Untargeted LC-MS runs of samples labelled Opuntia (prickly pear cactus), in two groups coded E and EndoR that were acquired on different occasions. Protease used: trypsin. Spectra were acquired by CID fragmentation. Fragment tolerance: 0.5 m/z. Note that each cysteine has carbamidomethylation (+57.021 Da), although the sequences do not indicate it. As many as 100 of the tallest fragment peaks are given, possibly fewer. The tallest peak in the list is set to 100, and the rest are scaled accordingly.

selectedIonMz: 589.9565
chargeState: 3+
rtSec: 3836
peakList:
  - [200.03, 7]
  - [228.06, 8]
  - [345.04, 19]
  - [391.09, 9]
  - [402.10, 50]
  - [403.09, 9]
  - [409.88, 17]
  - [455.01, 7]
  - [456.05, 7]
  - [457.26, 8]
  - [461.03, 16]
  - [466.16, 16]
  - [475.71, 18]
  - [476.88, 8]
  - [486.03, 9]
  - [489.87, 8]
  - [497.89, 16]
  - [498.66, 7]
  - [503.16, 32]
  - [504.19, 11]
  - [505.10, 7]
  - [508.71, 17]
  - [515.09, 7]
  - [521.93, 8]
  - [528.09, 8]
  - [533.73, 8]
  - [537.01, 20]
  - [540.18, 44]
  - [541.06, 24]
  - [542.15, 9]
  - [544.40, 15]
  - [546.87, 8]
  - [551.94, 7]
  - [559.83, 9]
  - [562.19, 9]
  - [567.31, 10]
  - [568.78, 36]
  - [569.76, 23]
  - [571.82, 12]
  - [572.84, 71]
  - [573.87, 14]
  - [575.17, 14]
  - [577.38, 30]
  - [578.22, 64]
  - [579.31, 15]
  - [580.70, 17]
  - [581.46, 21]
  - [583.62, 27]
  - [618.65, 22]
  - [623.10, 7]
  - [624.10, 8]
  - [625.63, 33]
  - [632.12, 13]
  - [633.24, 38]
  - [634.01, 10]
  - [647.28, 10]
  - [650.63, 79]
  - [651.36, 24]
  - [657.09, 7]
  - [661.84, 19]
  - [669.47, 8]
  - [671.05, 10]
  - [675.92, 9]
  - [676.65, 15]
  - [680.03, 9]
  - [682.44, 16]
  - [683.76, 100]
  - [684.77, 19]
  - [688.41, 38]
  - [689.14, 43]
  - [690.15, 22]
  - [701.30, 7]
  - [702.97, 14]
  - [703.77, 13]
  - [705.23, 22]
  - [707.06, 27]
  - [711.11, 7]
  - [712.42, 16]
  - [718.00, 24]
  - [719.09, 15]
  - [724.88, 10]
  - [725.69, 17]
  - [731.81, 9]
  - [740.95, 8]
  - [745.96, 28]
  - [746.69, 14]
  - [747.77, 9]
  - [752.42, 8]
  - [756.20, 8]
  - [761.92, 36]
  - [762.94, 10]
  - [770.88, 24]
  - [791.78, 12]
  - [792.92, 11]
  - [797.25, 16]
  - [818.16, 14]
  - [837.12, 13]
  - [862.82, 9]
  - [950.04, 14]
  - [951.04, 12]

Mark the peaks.
345.04 = y3; 402.10 = y4; 503.16 = y5; 632.12 = y6; 409.88 = y8++; 466.16 = y9++; 770.88 = y14++; 228.06 = b2; 391.09 = b3; 475.71 = b8++; 540.18 = b9++; 568.78 = b10++; 683.76 = b12++; 712.42 = b13++; 740.95 = b14++; 797.25 = b15++; 457.26 = y9-H2O++; 200.03 = a2; 633.24 = b11++ or y12++; 689.14 = y7 or y13++; 403.09 = y4 isotope

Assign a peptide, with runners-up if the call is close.
NLYIM(ox)DALEGETGGIR
Certainty: firm, 99%

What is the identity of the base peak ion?
The annotation at m/z 683.76 is b12++, which stands for the first 12 residues (NLYIMDALEGET), charge 2+.

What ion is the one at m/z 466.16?
The peak at m/z 466.16 is assigned to y9++, which represents the last 9 residues (LEGETGGIR), charge 2+.